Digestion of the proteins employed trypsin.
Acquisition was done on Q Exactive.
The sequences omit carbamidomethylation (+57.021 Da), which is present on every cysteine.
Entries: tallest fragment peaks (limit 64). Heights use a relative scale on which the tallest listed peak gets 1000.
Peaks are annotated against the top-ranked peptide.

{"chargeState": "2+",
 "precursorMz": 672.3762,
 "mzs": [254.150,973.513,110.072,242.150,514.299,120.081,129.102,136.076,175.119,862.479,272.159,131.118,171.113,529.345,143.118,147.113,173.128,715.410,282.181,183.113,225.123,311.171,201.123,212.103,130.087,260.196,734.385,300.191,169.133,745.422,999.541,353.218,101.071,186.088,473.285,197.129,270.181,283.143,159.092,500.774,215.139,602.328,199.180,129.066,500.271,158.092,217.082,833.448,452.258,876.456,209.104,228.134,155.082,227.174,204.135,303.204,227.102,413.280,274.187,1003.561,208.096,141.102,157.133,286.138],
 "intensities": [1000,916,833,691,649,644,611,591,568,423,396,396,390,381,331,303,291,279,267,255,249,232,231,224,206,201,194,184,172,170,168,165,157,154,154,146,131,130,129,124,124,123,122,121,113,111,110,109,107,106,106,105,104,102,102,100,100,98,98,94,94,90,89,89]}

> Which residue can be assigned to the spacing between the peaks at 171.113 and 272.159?
Subtraction gives 101.046, which matches the residue mass of threonine (T) (101.048).

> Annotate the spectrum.
254.150 → b3-H2O
973.513 → y9
242.150 → int GAI
175.119 → y1
272.159 → b3
171.113 → b2
529.345 → y5
143.118 → a2
282.181 → int VTV-H2O
300.191 → int VTV
745.422 → y7
353.218 → b4-H2O
158.092 → y1-NH3
876.456 → y8

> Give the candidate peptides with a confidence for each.
1. AVTVPMTDGAILR (90%)

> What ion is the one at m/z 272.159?
m/z 272.159 corresponds to b3, i.e. the first 3 residues (AVT), charge 1+.

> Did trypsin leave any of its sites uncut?
None.

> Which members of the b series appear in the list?
b2 and b3.

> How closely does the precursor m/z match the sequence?
Referenced to the computed m/z of 672.3712, the error is +7.4 ppm.